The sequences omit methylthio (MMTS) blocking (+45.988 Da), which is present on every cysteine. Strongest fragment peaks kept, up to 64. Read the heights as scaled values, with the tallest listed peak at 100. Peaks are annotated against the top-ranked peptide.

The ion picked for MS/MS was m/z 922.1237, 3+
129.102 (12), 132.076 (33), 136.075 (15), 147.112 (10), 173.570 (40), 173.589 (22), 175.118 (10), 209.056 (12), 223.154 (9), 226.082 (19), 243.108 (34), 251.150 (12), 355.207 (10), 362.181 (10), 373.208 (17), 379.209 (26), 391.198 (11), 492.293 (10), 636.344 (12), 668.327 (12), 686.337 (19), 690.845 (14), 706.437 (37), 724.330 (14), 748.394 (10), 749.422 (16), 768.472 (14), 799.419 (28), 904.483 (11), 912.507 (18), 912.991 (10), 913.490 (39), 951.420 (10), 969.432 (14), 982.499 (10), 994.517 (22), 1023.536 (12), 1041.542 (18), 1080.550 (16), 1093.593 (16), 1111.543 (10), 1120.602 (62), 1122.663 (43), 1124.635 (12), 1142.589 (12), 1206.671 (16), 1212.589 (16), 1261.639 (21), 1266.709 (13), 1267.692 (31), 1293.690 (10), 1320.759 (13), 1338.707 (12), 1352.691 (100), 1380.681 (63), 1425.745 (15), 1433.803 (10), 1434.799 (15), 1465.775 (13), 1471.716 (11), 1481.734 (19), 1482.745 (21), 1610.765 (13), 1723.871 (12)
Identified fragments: 147.112 y1 +K, 355.207 y3 +HA, 982.499 y8, 1111.543 y9 +E, 1212.589 y10 +T, 1380.681 y12 +PA, 690.845 y12^2+, 1610.765 y14 +ET, 1723.871 y15 +L, 1261.639 y23^2+, 243.108 b2 +NQ, 1481.734 b14, 129.102 y1-H2O, 226.082 b2-NH3, 1482.745 b14 M+1
Candidate peptides: {"NQPGSTLTEILETPATEQQELEHAK": "high, 90%"}
Modified residues: none | Molecular formula: C117H190N32O45 | Calculated monoisotopic mass: 2763.3563 Da | Error: -2.5 ppm | Share of listed intensity explained: 23% | Backbone bonds with an ion: 10 of 24 | Protein match: IQ motif containing GTPase activating protein 2 (Iqgap2, B9EKK3) | Neutral mass: 2763.349 Da

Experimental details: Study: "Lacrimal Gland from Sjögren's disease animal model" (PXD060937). The specimen is from Mus musculus. Sample conditions: material: lacrimal gland; strain: BALB/c; health: healthy control; time: 38 weeks of age; extract: urea lysate, S-Trap tryptic digest. The enzyme used for digestion was trypsin. Instrument and fragmentation method: Orbitrap Fusion ETD, HCD.